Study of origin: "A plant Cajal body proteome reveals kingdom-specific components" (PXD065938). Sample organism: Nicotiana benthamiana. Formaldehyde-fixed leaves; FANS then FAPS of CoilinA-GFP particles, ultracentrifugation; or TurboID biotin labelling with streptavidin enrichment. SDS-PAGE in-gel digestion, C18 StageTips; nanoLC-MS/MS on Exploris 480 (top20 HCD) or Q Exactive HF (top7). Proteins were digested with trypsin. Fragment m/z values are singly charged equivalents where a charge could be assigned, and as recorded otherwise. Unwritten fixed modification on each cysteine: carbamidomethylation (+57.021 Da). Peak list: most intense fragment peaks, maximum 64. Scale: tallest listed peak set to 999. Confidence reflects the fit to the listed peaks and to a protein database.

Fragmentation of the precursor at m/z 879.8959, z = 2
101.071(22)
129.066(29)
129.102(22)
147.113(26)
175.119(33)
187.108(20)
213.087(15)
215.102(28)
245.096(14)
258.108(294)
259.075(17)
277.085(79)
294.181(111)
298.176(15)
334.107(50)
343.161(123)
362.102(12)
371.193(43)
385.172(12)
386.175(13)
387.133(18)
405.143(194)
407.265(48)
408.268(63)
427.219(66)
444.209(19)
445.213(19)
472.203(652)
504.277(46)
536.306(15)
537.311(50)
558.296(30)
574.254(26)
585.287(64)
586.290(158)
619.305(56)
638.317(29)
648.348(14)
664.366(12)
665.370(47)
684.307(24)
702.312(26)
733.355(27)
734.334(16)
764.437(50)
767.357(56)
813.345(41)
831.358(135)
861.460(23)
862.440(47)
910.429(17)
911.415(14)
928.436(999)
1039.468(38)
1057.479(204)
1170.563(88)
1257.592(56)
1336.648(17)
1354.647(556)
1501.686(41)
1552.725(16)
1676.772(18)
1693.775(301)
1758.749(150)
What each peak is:
101.071	a2
129.066	b2
175.119	y1
213.087	PD internal
245.096	M[Oxidation]P internal
258.108	b3
259.075	EM[Oxidation]-H2O internal
277.085	EM[Oxidation] internal
298.176	PSL internal
334.107	GEM[Oxidation] internal
387.133	b4-H2O
405.143	b4
427.219	PSLE internal
445.213	M[Oxidation]PSL internal
504.277	y4
619.305	y5
638.317	b7-CH4SO
684.307	b7-H2O
702.312	b7
734.334	y6
767.357	b8-CH4SO
813.345	b8-H2O
831.358	b8
910.429	y8-H2O
911.415	y8-NH3
928.436	y8
1039.468	y9-H2O
1057.479	y9
1170.563	y10
1257.592	y11
1336.648	y12-H2O
1354.647	y12
1501.686	y13
Suggested sequence: AGEM[Oxidation]PSLEPPDDESIR
Chance of being right: 0.99
Modifications: oxidation on M4; Formula: C72H115N19O30S; Theoretical neutral mass: 1757.7778 Da; Matched intensity: 60%; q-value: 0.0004; Order not shown by the fragments: A1-G2, E13-I15